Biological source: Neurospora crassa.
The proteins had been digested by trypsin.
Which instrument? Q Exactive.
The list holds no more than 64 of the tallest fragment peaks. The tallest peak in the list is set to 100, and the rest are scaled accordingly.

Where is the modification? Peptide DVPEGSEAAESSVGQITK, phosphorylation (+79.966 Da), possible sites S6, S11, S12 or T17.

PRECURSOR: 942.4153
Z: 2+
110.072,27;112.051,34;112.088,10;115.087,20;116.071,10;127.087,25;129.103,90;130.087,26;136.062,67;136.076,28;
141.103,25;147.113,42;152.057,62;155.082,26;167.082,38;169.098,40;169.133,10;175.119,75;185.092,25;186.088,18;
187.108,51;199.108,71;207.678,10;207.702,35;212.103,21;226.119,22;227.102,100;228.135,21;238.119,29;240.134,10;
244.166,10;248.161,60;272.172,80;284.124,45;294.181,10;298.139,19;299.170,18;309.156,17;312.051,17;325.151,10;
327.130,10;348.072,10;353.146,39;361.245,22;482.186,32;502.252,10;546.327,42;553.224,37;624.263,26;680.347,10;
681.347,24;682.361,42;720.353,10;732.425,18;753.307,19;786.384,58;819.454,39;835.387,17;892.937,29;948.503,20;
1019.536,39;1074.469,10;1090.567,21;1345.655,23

The site that agrees with y8 at 819.454, y10 at 1019.536 and y11 at 1090.567 is S6 and not S11. Placement on S6 fits y8 at 819.454, y10 at 1019.536 and y11 at 1090.567; placement on S12 does not. Checked against y2 at 248.161, y5 at 546.327 and y10 at 1019.536: S6 fits, no fit for T17. The modification resides on S6; written in full, DVPEGS(+79.97)EAAESSVGQITK.

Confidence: confident
Peak labels: 129.103 y1-H2O | 130.087 y1-NH3 | 147.113 y1 | 187.108 a2 | 248.161 y2 | 284.124 internal PEG | 299.170 internal GQI | 361.245 y3 | 546.327 y5 | 732.425 y7 | 786.384 y16-H3PO4^2 | 819.454 y8 | 948.503 y9 | 1019.536 y10 | 1090.567 y11 | 1345.655 y14-H3PO4